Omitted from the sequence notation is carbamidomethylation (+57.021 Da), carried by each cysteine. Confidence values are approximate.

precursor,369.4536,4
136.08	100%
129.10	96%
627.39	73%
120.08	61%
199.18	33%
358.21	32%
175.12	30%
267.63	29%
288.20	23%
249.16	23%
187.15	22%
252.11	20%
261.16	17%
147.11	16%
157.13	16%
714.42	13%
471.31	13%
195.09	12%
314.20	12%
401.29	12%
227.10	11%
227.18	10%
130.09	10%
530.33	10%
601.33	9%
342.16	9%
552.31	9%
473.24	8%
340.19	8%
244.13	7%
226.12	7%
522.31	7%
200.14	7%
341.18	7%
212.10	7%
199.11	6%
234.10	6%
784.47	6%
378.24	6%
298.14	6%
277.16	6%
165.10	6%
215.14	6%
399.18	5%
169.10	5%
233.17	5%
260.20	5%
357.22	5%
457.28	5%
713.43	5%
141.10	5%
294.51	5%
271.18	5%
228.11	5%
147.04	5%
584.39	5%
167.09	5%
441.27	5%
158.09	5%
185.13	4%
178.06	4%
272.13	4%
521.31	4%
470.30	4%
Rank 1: GGHFYSAKPEILR
Assignment confidence: very strong
Alternatives: -
Precursor error: +8.4 ppm | Protein's organism: Homo sapiens | Observed mass: 1473.785 Da
Peak annotations: 136.08 = imm. Y | 627.39 = y5 | 120.08 = imm. F | 199.18 = internal IL-CO | 175.12 = y1 | 288.20 = y2 | 252.11 = b3 | 195.09 = internal GH | 314.20 = y5²⁺ | 401.29 = y3 | 227.10 = internal PE | 227.18 = internal IL | 530.33 = y4 | 342.16 = internal GHF | 473.24 = b9²⁺ | 340.19 = internal PEI | 200.14 = internal AK | 199.11 = internal PE-CO | 234.10 = b3-H2O | 378.24 = y6²⁺ | 399.18 = b4 | 457.28 = y8²⁺ | 271.18 = y2-NH3 | 167.09 = internal GH-CO | 158.09 = y1-NH3

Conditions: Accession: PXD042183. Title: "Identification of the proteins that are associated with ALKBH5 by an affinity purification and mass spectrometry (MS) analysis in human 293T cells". The sample material stems from Homo sapiens. The sample: strain: HEK293T; material: nuclear extract; genotype: overexpression of HA-tagged ALKBH5; treatment: anti-HA affinity purification (bait HA-ALKBH5); medium: DMEM with 10% fetal bovine serum; extract: anti-HA immunoprecipitate, in-gel. The sample was digested using trypsin. Mass spectrometer Q Exactive, fragmentation HCD.